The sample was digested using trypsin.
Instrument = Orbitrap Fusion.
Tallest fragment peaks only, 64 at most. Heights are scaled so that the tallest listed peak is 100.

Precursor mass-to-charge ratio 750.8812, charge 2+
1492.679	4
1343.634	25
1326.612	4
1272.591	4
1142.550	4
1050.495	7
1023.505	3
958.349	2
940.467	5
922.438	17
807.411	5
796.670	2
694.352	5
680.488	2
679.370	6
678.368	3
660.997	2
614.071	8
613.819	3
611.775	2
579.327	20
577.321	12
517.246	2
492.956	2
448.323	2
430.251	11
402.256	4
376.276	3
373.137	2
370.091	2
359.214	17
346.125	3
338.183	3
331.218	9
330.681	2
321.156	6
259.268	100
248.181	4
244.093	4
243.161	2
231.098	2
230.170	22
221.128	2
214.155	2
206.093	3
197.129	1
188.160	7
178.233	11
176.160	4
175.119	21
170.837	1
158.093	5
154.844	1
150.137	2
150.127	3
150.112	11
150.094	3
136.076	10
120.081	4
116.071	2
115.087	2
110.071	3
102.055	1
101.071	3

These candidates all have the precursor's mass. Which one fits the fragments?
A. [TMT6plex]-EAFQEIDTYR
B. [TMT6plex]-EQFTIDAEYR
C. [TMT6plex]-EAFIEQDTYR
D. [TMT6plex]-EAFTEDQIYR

Candidate D. Matched b and y ion counts: 6 for A, 4 for B, 6 for C and 12 for D.

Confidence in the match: 99%
Fragment matches:
y1 175.119
y2 338.183
y4 579.327
y5 694.352
y9 1142.550
b1 359.214
b2 430.251
b3 577.321
b4 678.368
b5 807.411
b6 922.438
b7 1050.495
y1-NH3 158.093
y2-NH3 321.156
a1 331.218
a2 402.256
internal TED 346.125
internal EDQ 373.137
immonium Q 101.071
immonium E 102.055
immonium F 120.081
immonium Y 136.076
intact tag 230.170